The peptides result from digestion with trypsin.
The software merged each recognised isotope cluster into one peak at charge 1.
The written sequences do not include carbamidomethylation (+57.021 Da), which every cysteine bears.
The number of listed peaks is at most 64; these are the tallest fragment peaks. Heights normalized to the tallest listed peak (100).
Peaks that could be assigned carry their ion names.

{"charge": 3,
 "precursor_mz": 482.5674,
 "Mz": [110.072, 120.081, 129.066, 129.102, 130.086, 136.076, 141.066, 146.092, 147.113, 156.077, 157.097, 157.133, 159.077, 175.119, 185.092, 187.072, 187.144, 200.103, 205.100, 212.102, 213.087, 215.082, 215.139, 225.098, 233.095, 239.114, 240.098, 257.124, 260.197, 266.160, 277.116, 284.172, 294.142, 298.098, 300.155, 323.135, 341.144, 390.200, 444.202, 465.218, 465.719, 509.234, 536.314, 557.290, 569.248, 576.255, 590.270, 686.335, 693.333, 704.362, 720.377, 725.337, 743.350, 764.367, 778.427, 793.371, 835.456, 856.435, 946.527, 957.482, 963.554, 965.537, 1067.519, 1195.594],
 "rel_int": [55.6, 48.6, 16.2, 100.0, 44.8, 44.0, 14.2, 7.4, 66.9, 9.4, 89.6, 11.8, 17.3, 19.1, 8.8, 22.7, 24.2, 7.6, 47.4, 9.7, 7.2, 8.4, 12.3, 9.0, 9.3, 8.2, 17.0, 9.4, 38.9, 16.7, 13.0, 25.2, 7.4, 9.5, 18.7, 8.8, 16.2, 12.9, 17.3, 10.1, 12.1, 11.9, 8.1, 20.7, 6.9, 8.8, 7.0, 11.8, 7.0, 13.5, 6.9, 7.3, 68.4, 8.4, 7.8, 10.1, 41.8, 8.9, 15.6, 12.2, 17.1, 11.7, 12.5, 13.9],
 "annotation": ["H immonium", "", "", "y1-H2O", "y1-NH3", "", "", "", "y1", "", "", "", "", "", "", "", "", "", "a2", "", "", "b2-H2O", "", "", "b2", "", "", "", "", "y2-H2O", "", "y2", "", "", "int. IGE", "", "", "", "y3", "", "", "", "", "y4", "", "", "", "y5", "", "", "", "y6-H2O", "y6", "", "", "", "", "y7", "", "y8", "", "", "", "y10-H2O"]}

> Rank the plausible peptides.
TMQQTIGELCHK - 99%

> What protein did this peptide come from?
Uncharacterized protein LOC118262759 (LOC118262759, A0A9R0CV07, Spodoptera frugiperda), residues 313 to 324 (not unique: other genes encoding it, 1).

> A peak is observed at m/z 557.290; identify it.
At m/z 557.290 the ion is y4, which denotes the last 4 residues (LCHK), charge 1+.